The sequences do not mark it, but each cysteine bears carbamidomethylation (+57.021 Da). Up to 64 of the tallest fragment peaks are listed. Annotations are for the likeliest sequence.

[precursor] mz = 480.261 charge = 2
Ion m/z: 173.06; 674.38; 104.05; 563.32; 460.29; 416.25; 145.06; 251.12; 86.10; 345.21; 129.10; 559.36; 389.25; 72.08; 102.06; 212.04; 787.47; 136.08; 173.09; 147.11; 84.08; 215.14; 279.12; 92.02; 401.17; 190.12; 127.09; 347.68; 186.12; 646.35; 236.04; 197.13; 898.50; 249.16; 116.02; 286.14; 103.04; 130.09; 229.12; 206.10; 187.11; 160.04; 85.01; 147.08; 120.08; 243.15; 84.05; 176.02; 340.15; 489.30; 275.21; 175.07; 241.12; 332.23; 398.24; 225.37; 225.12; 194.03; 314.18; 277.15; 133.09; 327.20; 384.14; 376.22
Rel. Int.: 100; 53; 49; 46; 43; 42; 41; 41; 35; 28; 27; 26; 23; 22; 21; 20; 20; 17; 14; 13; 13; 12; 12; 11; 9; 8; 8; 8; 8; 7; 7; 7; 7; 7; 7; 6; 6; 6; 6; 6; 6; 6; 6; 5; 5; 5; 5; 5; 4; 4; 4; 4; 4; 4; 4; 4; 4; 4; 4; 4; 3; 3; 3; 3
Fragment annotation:
173.06	b1
674.38	y7
460.29	y5
145.06	a1
86.10	L/I immonium
129.10	y1-H2O
559.36	y6
389.25	y4
72.08	V immonium
102.06	E immonium
787.47	y8
147.11	y1
84.08	K-NH3 immonium
401.17	b3
186.12	int. GK
286.14	b2
130.09	y1-NH3
229.12	int. ID
243.15	int. GGK
84.05	E-H2O immonium
275.21	y2
332.23	y3
314.18	int. AGGK
Candidates, best first: {"[+43.0058]-EIDVAGGKK": 0.90}
Mods: carbamylation on the N-terminus
Formula: C40H70N12O15
Bonds covered: 8 of 8
Species: Saccharomyces cerevisiae
Residues the ladder does not order: none

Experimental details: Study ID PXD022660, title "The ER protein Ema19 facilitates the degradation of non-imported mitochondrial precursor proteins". Organisms in this study: Chlamydomonas reinhardtii and Saccharomyces cerevisiae. Conditions of this sample: material: cell lysate; medium: full medium with 2% glucose; extract: GFP-Trap co-immunoprecipitation, on-bead tryptic digest. Digestion: trypsin. The instrument was Q Exactive HF. The peak lists were processed by MaxQuant, which moves fragments of known charge to their 1+ m/z.